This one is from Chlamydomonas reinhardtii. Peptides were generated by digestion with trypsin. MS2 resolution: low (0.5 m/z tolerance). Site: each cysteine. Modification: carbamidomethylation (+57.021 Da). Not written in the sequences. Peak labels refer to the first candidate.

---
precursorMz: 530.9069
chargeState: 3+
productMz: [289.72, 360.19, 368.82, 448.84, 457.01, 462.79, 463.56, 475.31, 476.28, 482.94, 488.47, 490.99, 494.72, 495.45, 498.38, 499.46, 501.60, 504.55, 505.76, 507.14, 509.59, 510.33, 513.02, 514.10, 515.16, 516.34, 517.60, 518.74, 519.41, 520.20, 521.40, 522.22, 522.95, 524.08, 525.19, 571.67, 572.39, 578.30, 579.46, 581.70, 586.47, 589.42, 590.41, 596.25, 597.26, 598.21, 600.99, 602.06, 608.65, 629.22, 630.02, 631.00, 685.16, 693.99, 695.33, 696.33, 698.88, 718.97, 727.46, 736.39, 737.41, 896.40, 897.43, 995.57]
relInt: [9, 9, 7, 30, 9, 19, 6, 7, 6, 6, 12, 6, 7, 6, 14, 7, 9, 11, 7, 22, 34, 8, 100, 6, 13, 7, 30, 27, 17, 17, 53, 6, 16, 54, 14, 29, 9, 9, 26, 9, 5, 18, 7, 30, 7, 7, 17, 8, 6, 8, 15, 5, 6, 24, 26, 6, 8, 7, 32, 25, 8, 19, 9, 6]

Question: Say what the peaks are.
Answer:
360.19  y3 +GKR
475.31  y4 +D
589.42  y5 +N
736.39  y6 +F
368.82  y6++
896.40  y7 +C
448.84  y7++
995.57  y8 +V
498.38  y8++
698.88  y12++
727.46  y13++ +G
596.25  b6
695.33  b7 +V
501.60  b9++ +CF
507.14  b5-H2O
578.30  b6-H2O
590.41  y5 13C
597.26  b6 13C
696.33  b7 13C
737.41  y6 13C
897.43  y7 13C

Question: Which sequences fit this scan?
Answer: HGDNTAVCFNDGKR - 99%

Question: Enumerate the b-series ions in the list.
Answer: b6, b7 and b9.

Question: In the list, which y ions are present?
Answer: y3, y4, y5, y6, y7, y8, y12 and y13.

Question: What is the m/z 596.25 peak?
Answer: m/z 596.25 is identified as b6, representing the first 6 residues (HGDNTA), charge 1+.